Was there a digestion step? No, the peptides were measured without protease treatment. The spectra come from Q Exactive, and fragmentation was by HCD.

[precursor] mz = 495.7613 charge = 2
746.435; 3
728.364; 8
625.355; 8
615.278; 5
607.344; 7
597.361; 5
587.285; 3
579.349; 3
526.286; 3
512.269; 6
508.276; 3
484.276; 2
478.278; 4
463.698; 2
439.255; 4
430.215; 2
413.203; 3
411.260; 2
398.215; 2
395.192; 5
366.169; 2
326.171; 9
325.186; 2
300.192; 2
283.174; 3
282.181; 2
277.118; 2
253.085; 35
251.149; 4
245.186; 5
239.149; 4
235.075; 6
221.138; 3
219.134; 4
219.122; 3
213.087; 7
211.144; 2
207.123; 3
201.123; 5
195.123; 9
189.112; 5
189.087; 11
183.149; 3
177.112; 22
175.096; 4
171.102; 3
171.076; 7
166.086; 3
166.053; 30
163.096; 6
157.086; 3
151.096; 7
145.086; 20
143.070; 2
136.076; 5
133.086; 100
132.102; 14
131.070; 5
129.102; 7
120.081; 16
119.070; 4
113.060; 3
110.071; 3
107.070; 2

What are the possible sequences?
1) LPDLSVISM(ox), probability 98%

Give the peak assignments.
[(166.053, "y_1"), (183.149, "a_2"), (189.087, "y_2-CH4SO"), (211.144, "b_2"), (235.075, "y_2-H2O"), (253.085, "y_2"), (282.181, "int. LSV-H2O"), (300.192, "int. LSV"), (326.171, "b_3"), (366.169, "y_3"), (411.260, "a_4"), (413.203, "int. PDLS"), (439.255, "b_4"), (508.276, "b_5-H2O"), (512.269, "int. PDLSV"), (526.286, "b_5"), (597.361, "a_6"), (607.344, "b_6-H2O"), (625.355, "b_6")]

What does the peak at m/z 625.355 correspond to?
The identity of the m/z 625.355 peak is b_6: the first 6 residues (LPDLSV), charge 1+.

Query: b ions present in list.
b2, b3, b4, b5 and b6.